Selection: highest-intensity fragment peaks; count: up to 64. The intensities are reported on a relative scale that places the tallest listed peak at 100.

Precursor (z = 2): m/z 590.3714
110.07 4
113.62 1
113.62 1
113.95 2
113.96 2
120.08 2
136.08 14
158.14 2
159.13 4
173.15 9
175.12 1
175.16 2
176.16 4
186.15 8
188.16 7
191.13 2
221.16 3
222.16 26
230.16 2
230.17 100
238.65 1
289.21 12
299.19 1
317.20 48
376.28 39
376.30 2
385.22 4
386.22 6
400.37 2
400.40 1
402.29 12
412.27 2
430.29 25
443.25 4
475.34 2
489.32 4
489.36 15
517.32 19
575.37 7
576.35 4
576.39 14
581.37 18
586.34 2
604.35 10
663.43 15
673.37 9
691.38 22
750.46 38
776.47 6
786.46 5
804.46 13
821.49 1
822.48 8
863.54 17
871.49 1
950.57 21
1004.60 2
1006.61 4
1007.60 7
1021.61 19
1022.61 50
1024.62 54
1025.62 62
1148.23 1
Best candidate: (tmt)-SLSSSLK(tmt) (80%); alternatively (tmt)-SISSSLK(tmt) (20%)
These differ only by I and L, which have the same mass.
What each peak is (first sequence):
230.17 tag ion
289.21 a1+
317.20 b1+
376.28 y1+
402.29 a2+
412.27 b2-H2O+
430.29 b2+
489.32 a3+
489.36 y2+
517.32 b3+
576.35 a4+
576.39 y3+
581.37 precursor-H2O++
586.34 b4-H2O+
604.35 b4+
663.43 y4+
673.37 b5-H2O+
691.38 b5+
750.46 y5+
776.47 a6+
786.46 b6-H2O+
804.46 b6+
863.54 y6+

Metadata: The sample was obtained from Rattus norvegicus. Proteolysis: trypsin. The fragmentation method was HCD, and the measurements were made on Q Exactive.